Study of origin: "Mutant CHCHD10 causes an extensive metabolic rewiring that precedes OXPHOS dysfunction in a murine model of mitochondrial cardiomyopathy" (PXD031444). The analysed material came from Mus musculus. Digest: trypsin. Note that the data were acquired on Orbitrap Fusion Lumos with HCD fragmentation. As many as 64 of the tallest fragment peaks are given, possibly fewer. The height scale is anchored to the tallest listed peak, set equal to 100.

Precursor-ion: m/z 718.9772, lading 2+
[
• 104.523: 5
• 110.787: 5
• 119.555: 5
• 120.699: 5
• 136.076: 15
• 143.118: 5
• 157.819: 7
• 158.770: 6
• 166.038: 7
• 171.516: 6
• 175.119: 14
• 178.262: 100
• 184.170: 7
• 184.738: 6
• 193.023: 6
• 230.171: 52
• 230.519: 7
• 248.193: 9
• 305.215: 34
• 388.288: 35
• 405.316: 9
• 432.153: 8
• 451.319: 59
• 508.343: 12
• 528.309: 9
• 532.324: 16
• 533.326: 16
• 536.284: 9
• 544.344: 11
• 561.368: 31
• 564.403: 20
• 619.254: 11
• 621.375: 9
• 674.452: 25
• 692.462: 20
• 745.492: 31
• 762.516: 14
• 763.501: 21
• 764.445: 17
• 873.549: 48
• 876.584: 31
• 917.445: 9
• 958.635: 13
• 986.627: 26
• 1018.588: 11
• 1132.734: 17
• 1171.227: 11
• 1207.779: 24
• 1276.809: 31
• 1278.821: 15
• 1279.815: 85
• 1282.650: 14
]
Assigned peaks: y1 +K[+304.2071] (451.32) | y2 +I (564.40) | y3 +Q (692.46) | y4 +A (763.50) | y5 +L (876.58) | b2 +K[+304.2071]Q (561.37) | b3 +L (674.45) | b4 +A (745.49) | b5 +Q (873.55) | b6 +I (986.63) | b2-17 (544.34) | a1 (405.32) | a6 (958.64) | intact tag (305.22)
Peptide call: K[+304.2071]QLAQIK[+304.2071]
Reliability: 0.55
Also possible: [+304.2071]-KQLAQIK[+304.2071] (prob. 0.10)
Too few site-determining ions to place the modification firmly.
Observed mass: 1435.940 Da